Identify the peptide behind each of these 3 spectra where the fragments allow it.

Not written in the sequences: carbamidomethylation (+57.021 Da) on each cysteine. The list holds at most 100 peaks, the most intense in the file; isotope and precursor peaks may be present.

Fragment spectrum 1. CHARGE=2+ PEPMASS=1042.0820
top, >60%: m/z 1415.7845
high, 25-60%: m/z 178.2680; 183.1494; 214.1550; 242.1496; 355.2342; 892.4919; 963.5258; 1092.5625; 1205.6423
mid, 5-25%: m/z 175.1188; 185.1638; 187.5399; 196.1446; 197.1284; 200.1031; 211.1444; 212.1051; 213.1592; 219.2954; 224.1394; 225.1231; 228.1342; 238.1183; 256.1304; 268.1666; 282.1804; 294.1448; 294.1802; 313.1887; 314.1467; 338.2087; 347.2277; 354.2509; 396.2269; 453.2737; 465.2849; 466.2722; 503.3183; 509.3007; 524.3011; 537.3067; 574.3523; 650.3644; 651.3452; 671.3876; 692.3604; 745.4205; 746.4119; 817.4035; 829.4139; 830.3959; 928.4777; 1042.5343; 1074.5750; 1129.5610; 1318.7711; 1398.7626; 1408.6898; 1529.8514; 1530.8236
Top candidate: QLLQANPILEAFGNAK[Formyl]TVK
Estimated probability: 0.90
Other candidates: none close
Molecular formula: C94H155N25O28 | Theoretical neutral mass: 2082.1473 Da | Bonds covered: 12 of 18 | Order taken from the database: Q1-L2, Q4-A5, P7-I8, G13-N14, T17-K19
Peaks accounted for:
mz,ion
1415.7845,y13
242.1496,b2
1205.6423,y11
1092.5625,y10
892.4919,y8
355.2342,b3
963.5258,y9
214.1550,a2
183.1494,internal-PI-CO
745.4205,y7
466.2722,b4-NH3
338.2087,b3-NH3
224.1394,b2-H2O
503.3183,y4
211.1444,internal-PI
537.3067,b5-NH3
650.3644,b6-H2O
200.1031,internal-QA
651.3452,b6-NH3
1529.8514,y14
453.2737,internal-PILE
574.3523,y5
314.1467,internal-QAN
228.1342,internal-AK[Formyl]
465.2849,b4-H2O
347.2277,y3
225.1231,b2-NH3
1398.7626,y13-NH3
313.1887,internal-LQA
396.2269,internal-ANPI

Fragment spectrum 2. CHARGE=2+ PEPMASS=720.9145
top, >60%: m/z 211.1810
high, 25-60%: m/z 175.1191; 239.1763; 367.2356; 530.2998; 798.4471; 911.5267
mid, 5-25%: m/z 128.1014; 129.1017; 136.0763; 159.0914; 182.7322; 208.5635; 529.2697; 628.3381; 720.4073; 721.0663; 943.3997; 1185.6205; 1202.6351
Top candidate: [Delta:H(2)C(2)]-VIQYLAVVASSHK
Estimated probability: 0.85
Other candidates: none of these, 0.15
Theoretical neutral mass: 1439.8136 Da | Bonds covered: 6 of 12 | Order taken from the database: V1-I2, A6-V7, A9-K13
Peaks accounted for:
mz,ion
211.1810,a2
367.2356,b3
239.1763,b2
798.4471,y8
530.2998,b4
911.5267,y9
529.2697,y5
136.0763,imm Y
1202.6351,y11
1185.6205,y11-NH3
628.3381,y6
129.1017,y1-H2O

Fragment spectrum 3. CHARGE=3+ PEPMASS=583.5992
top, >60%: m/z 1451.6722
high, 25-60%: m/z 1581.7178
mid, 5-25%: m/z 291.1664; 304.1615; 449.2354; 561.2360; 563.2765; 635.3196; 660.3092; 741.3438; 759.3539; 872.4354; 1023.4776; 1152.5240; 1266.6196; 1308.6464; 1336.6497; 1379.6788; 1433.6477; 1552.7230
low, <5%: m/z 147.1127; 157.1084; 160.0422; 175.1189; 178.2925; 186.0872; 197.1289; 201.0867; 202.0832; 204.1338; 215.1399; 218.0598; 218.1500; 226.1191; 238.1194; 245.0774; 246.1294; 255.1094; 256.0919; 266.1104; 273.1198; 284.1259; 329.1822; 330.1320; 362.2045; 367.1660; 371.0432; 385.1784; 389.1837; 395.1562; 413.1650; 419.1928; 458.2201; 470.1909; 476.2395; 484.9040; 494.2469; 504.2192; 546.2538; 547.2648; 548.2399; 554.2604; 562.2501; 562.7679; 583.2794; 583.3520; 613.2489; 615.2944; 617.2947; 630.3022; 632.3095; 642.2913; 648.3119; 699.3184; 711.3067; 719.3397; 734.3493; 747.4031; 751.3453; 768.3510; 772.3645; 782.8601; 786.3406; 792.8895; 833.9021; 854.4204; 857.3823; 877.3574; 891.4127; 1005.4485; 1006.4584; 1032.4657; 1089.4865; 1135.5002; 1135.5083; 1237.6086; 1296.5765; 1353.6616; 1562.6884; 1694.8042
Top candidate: KMEDGVGCLET[Dehydrated]AEEAK
Estimated probability: 0.30
Other candidates: KMEDGVGCLE[Dehydrated]TAEEAK, 0.05; none of these, 0.65
Peaks accounted for for the first candidate:
mz,ion
660.3092,b6
759.3539,y7
872.4354,y8
741.3438,y7-H2O
561.2360,b5
147.1127,y1
218.1500,y2
504.2192,b4
699.3184,b7-H2O
1089.4865,y10
476.2395,y4
547.2648,y5
854.4204,y8-H2O
329.1822,y3-H2O
458.2201,y4-H2O
632.3095,a6
630.3022,y6
877.3574,b8
642.2913,b6-H2O
1032.4657,y9
389.1837,b3

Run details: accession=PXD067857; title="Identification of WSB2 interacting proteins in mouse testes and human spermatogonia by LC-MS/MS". Species listed for the study: Homo sapiens and Mus musculus. Anti-WSB2 or IgG immunoprecipitation with Protein A Dynabeads, SDS elution, SDS-PAGE, in-gel reduction, alkylation and trypsin digestion, C18 StageTip cleanup; Orbitrap Fusion Lumos HCD, label-free quantification. Experimental condition: material: testis lysate; treatment: anti-WSB2 pull-down. Proteins were subjected to digestion with trypsin. Acquisition was done on Orbitrap Fusion Lumos. Charge deconvolution was applied to those fragments whose charge was readable.